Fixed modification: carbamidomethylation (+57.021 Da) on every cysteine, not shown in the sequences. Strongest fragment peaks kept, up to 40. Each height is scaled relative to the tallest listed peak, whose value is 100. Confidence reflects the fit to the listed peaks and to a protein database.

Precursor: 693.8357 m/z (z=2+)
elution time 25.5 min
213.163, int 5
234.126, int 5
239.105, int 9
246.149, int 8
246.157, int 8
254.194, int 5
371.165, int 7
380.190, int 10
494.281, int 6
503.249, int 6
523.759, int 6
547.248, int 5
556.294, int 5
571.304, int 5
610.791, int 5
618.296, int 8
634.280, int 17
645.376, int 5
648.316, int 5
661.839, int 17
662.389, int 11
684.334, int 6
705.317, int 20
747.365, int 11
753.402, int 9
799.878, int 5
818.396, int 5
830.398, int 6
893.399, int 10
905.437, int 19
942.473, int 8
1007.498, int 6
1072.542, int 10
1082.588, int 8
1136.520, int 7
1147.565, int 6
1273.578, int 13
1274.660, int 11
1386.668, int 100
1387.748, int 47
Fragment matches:
y2	246.157
b3	380.190
y5	547.248
y6	634.280
prec-CH4SO(2+)	661.839
y7	747.365
b6	753.402
y8-CH4SO	830.398
y9	1007.498
y10	1136.520
y11	1273.578
prec	1386.668
Candidate: LHEIM(+15.99)ISADDAR 99%
Modified residues: oxidation on M5
Formula: C57H95N17O21S
Monoisotopic mass: 1385.6609 Da
Share of listed intensity explained: 45%
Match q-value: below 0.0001
Species: Caulobacter vibrioides
Measured neutral mass: 1385.657 Da
Order not fixed by the main ion series: I4-M5, A8-D10, A11-R12

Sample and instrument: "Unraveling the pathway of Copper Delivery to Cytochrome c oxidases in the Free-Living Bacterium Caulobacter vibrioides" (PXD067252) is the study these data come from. Biological source: Caulobacter vibrioides NA1000. Protein cleavage by trypsin. The measurements were made on timsTOF Pro.